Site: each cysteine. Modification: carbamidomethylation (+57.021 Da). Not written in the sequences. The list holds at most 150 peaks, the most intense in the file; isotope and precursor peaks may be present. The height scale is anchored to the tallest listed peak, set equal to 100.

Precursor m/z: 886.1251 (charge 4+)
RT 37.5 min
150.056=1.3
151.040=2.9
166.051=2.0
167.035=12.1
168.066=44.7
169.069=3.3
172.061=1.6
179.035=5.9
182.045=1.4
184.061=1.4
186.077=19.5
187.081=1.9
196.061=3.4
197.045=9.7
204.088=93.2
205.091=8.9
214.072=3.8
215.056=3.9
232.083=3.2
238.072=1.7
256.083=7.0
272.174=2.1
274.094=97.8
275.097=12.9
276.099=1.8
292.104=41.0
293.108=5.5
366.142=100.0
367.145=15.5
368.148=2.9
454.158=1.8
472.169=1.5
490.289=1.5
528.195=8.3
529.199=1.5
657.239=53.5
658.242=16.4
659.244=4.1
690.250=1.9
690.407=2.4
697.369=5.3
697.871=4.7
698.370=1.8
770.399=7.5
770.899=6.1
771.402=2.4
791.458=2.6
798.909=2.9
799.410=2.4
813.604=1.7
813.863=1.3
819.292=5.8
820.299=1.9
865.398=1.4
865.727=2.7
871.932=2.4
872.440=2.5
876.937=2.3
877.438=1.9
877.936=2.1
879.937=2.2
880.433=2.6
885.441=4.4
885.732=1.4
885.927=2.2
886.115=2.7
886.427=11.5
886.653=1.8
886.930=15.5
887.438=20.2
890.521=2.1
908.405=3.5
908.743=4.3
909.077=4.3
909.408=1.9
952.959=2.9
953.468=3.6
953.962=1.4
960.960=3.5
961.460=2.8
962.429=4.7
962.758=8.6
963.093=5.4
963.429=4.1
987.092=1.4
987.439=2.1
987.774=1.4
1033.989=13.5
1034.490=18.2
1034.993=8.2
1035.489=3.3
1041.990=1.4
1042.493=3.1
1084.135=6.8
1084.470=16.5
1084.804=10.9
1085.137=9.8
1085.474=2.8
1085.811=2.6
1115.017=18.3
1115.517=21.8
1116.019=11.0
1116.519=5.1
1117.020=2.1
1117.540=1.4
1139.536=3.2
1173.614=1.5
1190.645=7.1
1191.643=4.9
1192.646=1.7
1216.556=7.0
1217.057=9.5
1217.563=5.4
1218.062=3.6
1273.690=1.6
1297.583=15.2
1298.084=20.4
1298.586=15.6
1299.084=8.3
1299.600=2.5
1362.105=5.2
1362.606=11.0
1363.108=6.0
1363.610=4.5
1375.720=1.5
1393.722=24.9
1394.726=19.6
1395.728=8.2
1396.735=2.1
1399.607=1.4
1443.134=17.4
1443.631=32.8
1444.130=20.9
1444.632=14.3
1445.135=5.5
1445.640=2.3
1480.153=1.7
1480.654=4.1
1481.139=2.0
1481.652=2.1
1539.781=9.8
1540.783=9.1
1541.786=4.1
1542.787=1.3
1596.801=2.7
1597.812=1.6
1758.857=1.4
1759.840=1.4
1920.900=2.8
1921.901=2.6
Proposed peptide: WN[+2350.8304]VTSLETLK (90%)
Modifications: an N-glycan of composition HexNAc4Hex5Fuc1NeuAc2 on N2; Formula: C144H233N19O82; Precursor mass error: +1.9 ppm; Bonds covered: 4 of 9; Species: Homo sapiens; Residues the ladder does not order: W1-N2, S5-L6, E7-K10
Labelled peaks: HexHexNAc oxonium 366.14; NeuAc-H2O oxonium 274.09; HexNAc oxonium 204.09; HexHexNAcNeuAc oxonium 657.24; HexNAc-2H2O oxonium 168.07; NeuAc oxonium 292.10; Y1 1393.72; Y1 isotope 1394.73; HexNAc-H2O oxonium 186.08; HexHexNAcNeuAc oxonium isotope 658.24; HexHexNAc oxonium isotope 367.15; NeuAc-H2O oxonium isotope 275.10; Y1+Fuc 1539.78; Y1+Fuc isotope 1540.78; HexNAc oxonium isotope 205.09; Hex2HexNAc oxonium 528.20; Y1 2nd isotope 1395.73; Y1+Fuc++ 770.40; Y0 1190.65; Y1+Fuc++ isotope 770.90; NeuAc oxonium isotope 293.11; Y1++ 697.37; Y0 isotope 1191.64; Y1++ isotope 697.87; HexHexNAcNeuAc oxonium 2nd isotope 659.24; Y1+Fuc 2nd isotope 1541.79; Y4++ 960.96; HexNAc-2H2O oxonium isotope 169.07; Y5++ isotope 1042.49; Y2++ 798.91; HexHexNAc oxonium 2nd isotope 368.15; Y4++ isotope 961.46; Y4 1920.90; Y2 1596.80; Y4 isotope 1921.90; Y3++ isotope 880.43; y7 791.46; Y2+Fuc++ isotope 872.44; Y1+Fuc++ 2nd isotope 771.40; Y2++ isotope 799.41; Y2+Fuc++ 871.93; y6 690.41; Y3++ 879.94; Y1 3rd isotope 1396.74; y8 890.52; HexNAc-H2O oxonium isotope 187.08; Y1++ 2nd isotope 698.37; NeuAc-H2O oxonium 2nd isotope 276.10; Y0 2nd isotope 1192.65; Y2 isotope 1597.81; y4 490.29; Hex2HexNAc oxonium isotope 529.20; Y3 1758.86; Y5++ 1041.99; Y1+Fuc 3rd isotope 1542.79

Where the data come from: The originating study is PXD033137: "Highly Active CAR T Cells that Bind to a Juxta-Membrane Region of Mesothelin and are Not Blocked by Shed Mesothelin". Sample source (organism): Homo sapiens. Digestion enzyme: trypsin. Which instrument? Orbitrap Fusion.